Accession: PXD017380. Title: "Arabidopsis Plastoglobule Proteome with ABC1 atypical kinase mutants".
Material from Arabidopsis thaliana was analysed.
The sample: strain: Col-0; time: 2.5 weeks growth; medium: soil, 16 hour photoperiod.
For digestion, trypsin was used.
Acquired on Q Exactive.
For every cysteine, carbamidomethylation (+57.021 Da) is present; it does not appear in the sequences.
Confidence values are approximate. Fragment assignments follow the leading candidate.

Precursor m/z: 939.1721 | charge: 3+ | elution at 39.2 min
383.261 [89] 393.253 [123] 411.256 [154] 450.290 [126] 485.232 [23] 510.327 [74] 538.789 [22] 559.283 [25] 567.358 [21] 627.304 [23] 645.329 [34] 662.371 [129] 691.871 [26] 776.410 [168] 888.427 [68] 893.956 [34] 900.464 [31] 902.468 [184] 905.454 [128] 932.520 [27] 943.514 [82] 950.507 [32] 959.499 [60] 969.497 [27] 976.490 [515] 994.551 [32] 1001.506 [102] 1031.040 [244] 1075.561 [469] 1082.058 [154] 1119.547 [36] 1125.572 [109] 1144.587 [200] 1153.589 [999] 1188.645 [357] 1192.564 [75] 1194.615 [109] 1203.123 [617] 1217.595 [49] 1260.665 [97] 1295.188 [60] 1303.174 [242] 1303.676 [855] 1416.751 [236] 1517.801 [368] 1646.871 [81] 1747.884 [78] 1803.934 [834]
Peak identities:
mz,ion
450.290,y3+ +KFR
662.371,y5+ +PD
776.410,y6+ +N
905.454,y7+ +E
976.490,y8+ +A
1075.561,y9+ +V
1188.645,y10+ +I
1303.676,y11+ +D
1416.751,y12+ +L
1517.801,y13+ +T
1803.934,y16+ +GTQ
902.468,y16++
1031.040,y19++ +GSI
1153.589,y22++ +GST
1203.123,y23++ +V
1303.174,y25++ +SI
411.256,b4+
510.327,b5+ +V
567.358,b6+ +G
888.427,y7-NH3+
893.956,y16-NH3++
950.507,y17-NH3++
1144.587,y22-H2O++
1194.615,y23-NH3++
393.253,b4-H2O+
994.551,b11-H2O+
Top candidate: PISIVGSTGSIGTQTLDIVAENPDKFR, confident, 99%
Mods: none | Theoretical neutral mass: 2814.4763 Da | Precursor error: +6.4 ppm | Matched intensity: 85% | Precursor neutral mass: 2814.494 Da | Residues whose order the peaks leave open: P1-I2, S3-I4, S7-T8, G9-I11, G12-Q14, P23-D24, K25-R27